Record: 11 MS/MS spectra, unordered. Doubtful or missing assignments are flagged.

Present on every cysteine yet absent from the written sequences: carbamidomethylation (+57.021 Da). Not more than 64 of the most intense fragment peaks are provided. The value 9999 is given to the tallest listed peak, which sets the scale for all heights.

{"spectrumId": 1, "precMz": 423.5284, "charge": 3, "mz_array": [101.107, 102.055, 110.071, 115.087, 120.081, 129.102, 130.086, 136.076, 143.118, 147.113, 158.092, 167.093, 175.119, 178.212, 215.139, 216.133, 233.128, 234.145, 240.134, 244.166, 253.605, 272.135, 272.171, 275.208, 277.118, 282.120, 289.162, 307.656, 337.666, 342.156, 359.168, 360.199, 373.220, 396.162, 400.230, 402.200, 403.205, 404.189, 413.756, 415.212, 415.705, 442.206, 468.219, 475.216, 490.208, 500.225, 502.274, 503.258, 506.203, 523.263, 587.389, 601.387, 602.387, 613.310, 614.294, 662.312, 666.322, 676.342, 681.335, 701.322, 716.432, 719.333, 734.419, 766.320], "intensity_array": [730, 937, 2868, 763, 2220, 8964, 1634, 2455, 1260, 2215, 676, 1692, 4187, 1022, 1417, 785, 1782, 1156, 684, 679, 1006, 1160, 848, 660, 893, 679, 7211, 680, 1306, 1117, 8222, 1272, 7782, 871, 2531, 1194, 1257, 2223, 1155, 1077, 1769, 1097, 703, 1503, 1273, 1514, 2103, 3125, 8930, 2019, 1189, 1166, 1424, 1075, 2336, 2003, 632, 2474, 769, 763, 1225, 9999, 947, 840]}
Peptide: RSDM[Oxidation]PYVN[Deamidated]NR 98%
Interpreted peaks:
ion	m/z
Y immonium	136.08
y(1)-NH3	158.09
y(1)	175.12
b(4)++	253.61
y(2)-NH3	272.14
y(2)	289.16
b(3)	359.17
p-CH4SO+++	402.20
y(3)	404.19
b(4)-CH4SO	442.21
internal PYVN[Deamidated]	475.22
y(4)	503.26
b(4)	506.20
y(5)	666.32
b(6)	766.32

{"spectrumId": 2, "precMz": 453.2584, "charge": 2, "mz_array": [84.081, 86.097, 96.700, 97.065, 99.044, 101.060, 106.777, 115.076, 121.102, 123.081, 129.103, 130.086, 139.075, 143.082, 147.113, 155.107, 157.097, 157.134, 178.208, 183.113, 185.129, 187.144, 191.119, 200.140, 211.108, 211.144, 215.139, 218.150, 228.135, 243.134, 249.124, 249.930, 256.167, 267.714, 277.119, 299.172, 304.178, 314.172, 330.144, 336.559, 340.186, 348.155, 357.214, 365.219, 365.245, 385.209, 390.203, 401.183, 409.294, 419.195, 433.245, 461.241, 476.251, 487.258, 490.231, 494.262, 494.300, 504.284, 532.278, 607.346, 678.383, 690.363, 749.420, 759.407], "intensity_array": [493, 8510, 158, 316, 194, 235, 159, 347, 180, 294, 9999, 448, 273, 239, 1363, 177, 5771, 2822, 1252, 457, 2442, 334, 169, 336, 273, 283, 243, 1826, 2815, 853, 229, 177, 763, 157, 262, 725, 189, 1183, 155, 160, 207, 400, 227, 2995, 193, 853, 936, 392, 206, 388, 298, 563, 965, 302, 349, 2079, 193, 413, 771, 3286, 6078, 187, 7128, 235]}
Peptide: [Acetyl]-LAALEFAK picked at isotope +1 90%
Interpreted peaks:
ion	m/z
K-NH3 immonium	84.08
L/I immonium	86.10
y(1)-H2O	129.10
y(1)-NH3	130.09
internal AA	143.08
y(1)	147.11
internal AL-CO	157.13
internal AL	185.13
y(2)-H2O	200.14
internal LE-CO	215.14
y(2)	218.15
internal LE	243.13
internal EF-CO	249.12
internal AAL	256.17
internal EF	277.12
y(5)++	304.18
internal ALE	314.17
internal EFA-H2O	330.14
internal EFA	348.16
y(3)	365.22
internal AALE	385.21
internal LEF	390.20
internal ALEF	461.24
y(4)-H2O	476.25
y(4)	494.26
y(5)	607.35
y(6)	678.38
y(7)	749.42

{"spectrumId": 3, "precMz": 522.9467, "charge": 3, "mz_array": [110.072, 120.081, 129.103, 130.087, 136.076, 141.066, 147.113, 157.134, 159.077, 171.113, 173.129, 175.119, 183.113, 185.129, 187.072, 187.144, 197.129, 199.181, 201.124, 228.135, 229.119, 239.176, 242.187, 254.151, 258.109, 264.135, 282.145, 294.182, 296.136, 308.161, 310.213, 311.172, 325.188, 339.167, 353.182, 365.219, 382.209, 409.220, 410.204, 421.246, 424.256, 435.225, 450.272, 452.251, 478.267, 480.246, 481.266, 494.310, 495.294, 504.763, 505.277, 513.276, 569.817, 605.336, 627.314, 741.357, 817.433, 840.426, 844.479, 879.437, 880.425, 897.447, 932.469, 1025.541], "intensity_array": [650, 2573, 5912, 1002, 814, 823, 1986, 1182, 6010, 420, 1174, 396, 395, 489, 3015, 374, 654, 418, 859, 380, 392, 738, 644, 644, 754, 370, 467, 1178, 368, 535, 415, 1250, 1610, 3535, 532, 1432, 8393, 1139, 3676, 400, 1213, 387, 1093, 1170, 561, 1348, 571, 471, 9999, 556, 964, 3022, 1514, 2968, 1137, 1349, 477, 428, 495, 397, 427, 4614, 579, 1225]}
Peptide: no confident match

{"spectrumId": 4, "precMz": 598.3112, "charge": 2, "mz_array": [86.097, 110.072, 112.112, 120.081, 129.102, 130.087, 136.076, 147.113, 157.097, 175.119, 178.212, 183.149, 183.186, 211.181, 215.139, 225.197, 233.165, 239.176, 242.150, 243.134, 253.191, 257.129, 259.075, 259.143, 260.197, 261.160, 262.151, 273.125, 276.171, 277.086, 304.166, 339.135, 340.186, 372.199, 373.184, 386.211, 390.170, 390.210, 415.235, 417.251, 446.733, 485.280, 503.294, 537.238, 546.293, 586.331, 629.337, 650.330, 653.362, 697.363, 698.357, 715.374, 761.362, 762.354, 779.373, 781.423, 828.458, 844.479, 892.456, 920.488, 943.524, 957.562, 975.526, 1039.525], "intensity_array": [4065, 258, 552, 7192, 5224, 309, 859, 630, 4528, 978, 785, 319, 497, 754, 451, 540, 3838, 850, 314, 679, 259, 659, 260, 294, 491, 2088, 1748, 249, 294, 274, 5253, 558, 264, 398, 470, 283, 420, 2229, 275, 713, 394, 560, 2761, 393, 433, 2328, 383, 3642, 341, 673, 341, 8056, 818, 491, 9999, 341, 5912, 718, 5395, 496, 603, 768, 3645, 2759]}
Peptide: [Acetyl]-LFIEM[Oxidation]IQSR picked at isotope +1 90%
Interpreted peaks:
ion	m/z
L/I immonium	86.10
F immonium	120.08
y(1)	175.12
internal IE-CO	215.14
internal FI-CO	233.17
internal IQ	242.15
internal IE	243.13
internal EM[Oxidation]-H2O	259.08
internal FI	261.16
y(2)	262.15
internal EM[Oxidation]	277.09
y(3)-H2O	372.20
y(3)-NH3	373.18
internal IEM[Oxidation]	390.17
y(3)	390.21
y(7)++	446.73
y(4)-H2O	485.28
y(4)	503.29
internal FIEM[Oxidation]	537.24
y(5)-CH4SO	586.33
y(5)	650.33
y(6)-CH4SO	715.37
y(6)-H2O	761.36
y(6)-H2O M+1	762.35
y(6)	779.37
y(7)-CH4SO	828.46
y(7)	892.46
y(8)-CH4SO	975.53
y(8)	1039.53

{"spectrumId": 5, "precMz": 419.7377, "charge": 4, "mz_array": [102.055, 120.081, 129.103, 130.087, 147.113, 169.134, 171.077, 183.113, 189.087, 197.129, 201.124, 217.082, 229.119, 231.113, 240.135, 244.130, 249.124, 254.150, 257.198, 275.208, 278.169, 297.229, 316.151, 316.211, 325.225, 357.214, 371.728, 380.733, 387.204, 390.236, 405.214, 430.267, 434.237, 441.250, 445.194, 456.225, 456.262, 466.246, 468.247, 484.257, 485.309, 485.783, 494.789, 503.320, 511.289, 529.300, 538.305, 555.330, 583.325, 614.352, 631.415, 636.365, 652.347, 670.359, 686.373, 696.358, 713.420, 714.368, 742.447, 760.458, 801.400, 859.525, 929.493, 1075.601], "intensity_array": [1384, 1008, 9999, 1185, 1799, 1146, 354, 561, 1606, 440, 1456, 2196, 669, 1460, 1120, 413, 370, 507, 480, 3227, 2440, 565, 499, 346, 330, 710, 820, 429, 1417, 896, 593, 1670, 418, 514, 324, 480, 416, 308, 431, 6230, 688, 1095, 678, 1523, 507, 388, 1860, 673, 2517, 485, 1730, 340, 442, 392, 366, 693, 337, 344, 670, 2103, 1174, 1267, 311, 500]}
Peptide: none found

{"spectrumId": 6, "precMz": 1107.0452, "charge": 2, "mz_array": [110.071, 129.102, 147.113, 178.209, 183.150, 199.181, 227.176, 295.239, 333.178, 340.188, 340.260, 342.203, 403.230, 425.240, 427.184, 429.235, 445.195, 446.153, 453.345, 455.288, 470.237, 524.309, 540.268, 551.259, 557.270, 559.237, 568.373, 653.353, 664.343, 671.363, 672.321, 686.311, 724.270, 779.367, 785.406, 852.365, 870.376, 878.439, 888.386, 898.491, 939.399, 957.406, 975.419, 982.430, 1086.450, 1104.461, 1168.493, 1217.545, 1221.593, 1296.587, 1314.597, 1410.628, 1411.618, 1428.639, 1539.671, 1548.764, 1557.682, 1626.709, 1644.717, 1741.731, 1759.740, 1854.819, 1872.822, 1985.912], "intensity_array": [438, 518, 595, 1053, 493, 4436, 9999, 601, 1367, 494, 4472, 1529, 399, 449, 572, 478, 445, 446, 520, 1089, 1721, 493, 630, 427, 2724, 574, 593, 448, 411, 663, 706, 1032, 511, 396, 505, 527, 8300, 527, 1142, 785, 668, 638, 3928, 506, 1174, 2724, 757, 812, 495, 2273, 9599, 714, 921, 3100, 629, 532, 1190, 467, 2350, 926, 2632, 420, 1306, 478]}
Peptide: ILLLDSENPIESW[Oxidation]ESHGEK picked at isotope +1 99%
Interpreted peaks:
ion	m/z
H immonium	110.07
y(1)-H2O	129.10
y(1)	147.11
a(2)	199.18
b(2)	227.18
y(3)	333.18
internal PIE	340.19
b(3)	340.26
internal LLD	342.20
internal LLDS	429.24
internal LDSE	445.20
internal DSEN	446.15
b(4)	453.35
internal LLLD	455.29
y(4)	470.24
y(5)	557.27
b(5)	568.37
y(6)	686.31
y(7)-H2O	870.38
y(7)	888.39
b(8)	898.49
y(8)-H2O	957.41
y(8)	975.42
y(9)-H2O	1086.45
y(9)	1104.46
y(10)	1217.55
y(11)-H2O	1296.59
y(11)	1314.60
y(12)-H2O	1410.63
y(12)-NH3	1411.62
y(12)	1428.64
y(13)-H2O	1539.67
y(13)	1557.68
y(14)-H2O	1626.71
y(14)	1644.72
y(15)-H2O	1741.73
y(15)	1759.74
y(16)-H2O	1854.82
y(16)	1872.82
y(17)	1985.91

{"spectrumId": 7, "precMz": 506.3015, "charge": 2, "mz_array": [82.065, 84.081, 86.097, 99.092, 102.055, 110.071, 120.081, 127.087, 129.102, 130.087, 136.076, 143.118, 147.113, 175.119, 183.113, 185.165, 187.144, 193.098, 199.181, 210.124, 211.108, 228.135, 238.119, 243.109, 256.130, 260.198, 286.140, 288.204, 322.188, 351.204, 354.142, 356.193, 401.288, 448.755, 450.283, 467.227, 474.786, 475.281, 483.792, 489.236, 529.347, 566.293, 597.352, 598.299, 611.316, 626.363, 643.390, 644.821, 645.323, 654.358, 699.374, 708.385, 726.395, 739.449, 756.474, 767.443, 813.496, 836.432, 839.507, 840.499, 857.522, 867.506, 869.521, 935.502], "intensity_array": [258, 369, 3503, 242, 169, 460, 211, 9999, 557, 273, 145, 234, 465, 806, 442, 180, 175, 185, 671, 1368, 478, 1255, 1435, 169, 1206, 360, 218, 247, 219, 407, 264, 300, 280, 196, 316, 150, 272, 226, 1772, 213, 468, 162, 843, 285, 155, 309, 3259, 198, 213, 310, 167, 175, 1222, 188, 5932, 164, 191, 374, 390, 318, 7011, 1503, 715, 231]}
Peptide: unassigned

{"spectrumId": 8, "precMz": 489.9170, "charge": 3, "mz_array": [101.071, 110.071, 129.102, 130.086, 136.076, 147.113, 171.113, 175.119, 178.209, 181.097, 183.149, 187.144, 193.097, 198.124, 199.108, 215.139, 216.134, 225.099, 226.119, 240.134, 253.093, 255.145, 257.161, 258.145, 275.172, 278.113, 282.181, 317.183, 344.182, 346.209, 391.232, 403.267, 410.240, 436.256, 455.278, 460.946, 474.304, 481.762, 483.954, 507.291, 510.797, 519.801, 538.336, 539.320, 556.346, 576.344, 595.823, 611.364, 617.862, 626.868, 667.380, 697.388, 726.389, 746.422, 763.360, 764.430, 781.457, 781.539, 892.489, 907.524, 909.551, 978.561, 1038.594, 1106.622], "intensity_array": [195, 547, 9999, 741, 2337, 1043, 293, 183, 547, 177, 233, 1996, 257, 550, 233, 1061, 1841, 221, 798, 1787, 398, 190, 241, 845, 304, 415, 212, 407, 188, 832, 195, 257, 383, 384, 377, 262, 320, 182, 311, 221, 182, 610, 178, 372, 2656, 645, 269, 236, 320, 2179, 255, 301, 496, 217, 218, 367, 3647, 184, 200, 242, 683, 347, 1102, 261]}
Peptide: no peptide assigned

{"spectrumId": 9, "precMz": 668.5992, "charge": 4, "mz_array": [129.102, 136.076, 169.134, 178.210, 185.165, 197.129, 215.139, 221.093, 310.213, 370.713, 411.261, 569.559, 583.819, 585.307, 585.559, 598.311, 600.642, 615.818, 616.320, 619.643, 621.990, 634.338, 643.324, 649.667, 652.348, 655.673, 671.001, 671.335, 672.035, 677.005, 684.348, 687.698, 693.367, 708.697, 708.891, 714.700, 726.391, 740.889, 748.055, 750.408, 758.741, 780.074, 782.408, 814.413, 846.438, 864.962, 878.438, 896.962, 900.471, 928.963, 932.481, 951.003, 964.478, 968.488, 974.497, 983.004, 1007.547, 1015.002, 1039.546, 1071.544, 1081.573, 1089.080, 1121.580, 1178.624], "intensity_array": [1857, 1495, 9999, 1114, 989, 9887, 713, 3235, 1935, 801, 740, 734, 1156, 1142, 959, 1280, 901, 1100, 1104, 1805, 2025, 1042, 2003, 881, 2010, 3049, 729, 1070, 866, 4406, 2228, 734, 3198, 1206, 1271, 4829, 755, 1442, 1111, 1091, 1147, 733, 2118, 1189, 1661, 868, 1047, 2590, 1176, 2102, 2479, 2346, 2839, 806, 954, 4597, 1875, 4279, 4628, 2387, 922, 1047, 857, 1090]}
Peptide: YGIPVITATQM[Oxidation]LHTM[Oxidation]IENPRPTR 99%
Interpreted peaks:
ion	m/z
Y immonium	136.08
b(2)	221.09
internal IPV	310.21
y(6)++	370.71
internal PVIT	411.26
y(10)-CH4SO++	583.82
y(20)++++	585.31
y(20)++++ M+1	585.56
y(10)++	615.82
y(10)++ M+1	616.32
y(15)+++	619.64
y(16)+++	643.32
y(11)-CH4SO++	652.35
y(17)+++	677.01
y(11)++	684.35
y(12)-CH4SO++	708.89
y(18)+++	714.70
y(12)++	740.89
y(20)+++	780.07
y(13)-CH4SO++	782.41
y(13)++	814.41
y(14)-CH4SO++	846.44
y(14)++	878.44
y(15)-CH4SO++	896.96
y(15)++	928.96
y(16)-CH4SO++	932.48
y(16)++	964.48
y(17)-CH4SO++	983.00
y(17)++	1015.00
y(18)-CH4SO++	1039.55
y(18)++	1071.54

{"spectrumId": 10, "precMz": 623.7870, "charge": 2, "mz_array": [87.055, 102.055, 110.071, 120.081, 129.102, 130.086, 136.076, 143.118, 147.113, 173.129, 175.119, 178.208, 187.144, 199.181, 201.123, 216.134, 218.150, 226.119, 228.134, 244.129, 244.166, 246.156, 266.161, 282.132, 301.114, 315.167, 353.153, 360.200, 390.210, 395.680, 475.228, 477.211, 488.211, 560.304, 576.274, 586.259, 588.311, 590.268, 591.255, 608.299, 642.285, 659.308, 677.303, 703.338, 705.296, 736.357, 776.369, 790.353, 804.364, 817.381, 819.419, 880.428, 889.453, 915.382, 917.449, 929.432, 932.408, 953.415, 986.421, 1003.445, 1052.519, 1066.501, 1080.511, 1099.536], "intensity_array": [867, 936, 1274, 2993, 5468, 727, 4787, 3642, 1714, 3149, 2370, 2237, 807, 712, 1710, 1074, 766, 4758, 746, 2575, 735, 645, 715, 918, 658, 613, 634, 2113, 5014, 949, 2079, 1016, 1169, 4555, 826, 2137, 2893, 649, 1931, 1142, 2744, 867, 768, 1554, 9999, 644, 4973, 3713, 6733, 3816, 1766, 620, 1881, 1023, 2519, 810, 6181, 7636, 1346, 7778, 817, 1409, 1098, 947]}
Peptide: [Acetyl]-SIADNDLDNAR picked at isotope +1 90%
Interpreted peaks:
ion	m/z
N immonium	87.06
a(1)	102.06
y(1)	175.12
y(2)	246.16
internal ADN	301.11
y(3)	360.20
y(4)	475.23
y(5)	588.31
y(6)	703.34
y(7)	817.38
y(8)-NH3	915.38
y(8)	932.41
y(9)-NH3	986.42
y(9)	1003.45

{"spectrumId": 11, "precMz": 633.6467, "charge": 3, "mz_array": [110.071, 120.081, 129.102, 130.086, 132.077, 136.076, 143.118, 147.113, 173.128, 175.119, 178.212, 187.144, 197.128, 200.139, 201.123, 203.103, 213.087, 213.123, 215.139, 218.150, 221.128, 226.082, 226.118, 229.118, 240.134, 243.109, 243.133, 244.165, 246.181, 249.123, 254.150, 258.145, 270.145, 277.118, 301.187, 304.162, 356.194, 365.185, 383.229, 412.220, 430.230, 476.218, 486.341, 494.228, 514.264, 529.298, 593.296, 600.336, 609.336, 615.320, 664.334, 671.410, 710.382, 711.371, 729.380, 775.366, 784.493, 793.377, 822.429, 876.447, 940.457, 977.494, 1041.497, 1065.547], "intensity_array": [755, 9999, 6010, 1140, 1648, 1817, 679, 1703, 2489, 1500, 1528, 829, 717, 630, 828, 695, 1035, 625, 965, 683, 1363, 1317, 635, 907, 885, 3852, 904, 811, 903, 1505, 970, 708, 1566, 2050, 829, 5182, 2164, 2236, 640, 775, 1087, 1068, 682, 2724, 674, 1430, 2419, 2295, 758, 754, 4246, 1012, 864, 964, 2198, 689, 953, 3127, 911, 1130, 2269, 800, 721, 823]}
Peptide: NQIGTLTETFEAVEM[Oxidation]AK picked at isotope +1 99%
Interpreted peaks:
ion	m/z
F immonium	120.08
y(1)-H2O	129.10
y(1)-NH3	130.09
y(1)	147.11
internal TL-CO	187.14
internal TL-H2O	197.13
y(2)-H2O	200.14
y(2)-NH3	201.12
internal TL	215.14
y(2)	218.15
internal TF-CO	221.13
b(2)-NH3	226.08
internal VE	229.12
b(2)	243.11
internal TF	249.12
internal FE	277.12
y(3)-CH4SO	301.19
b(3)	356.19
y(3)	365.19
y(4)-CH4SO	430.23
y(4)-H2O	476.22
y(4)	494.23
b(5)	514.26
y(5)-CH4SO	529.30
y(5)	593.30
y(6)-CH4SO	600.34
b(6)-H2O	609.34
y(6)	664.33
b(7)-H2O	710.38
b(7)-NH3	711.37
y(7)-CH4SO	729.38
y(7)-H2O	775.37
y(7)	793.38
y(8)-CH4SO	876.45
y(9)-CH4SO	977.49
y(9)	1041.50

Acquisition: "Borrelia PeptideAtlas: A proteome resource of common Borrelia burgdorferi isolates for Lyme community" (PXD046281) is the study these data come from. organism=Borreliella burgdorferi. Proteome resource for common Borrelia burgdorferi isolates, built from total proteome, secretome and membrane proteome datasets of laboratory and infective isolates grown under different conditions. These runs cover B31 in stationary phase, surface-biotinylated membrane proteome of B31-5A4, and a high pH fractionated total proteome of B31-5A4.